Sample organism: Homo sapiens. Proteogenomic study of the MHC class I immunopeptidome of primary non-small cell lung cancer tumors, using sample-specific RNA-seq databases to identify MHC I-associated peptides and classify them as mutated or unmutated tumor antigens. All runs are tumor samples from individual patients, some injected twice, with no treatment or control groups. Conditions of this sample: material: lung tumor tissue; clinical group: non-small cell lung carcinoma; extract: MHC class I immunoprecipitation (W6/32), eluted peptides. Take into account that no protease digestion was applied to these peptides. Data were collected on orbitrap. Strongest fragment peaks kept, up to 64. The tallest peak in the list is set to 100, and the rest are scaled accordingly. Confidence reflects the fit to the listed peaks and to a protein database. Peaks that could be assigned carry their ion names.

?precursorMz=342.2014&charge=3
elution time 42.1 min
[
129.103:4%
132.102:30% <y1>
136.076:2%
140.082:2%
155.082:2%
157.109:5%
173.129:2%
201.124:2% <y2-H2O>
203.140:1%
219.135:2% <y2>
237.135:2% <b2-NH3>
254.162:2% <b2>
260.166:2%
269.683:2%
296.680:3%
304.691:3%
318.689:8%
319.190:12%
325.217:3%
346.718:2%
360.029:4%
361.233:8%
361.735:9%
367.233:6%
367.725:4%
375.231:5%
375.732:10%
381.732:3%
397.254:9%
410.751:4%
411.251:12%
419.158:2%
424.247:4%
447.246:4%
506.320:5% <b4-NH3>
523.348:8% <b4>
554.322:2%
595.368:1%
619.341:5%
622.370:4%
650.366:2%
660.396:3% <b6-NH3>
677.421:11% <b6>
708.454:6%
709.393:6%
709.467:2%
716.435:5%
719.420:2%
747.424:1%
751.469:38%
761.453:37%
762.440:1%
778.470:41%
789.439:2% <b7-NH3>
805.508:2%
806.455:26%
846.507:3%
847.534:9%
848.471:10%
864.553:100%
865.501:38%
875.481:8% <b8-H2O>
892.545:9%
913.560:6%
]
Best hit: RPLRPGESL, 0.99
Precursor error: -0.2 ppm
Matched intensity: 13%
Bond coverage: 5 of 8
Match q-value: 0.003
Taxon: Homo sapiens
Precursor neutral mass: 1023.582 Da
Residues whose order the peaks leave open: R1-P2, L3-R4, P5-G6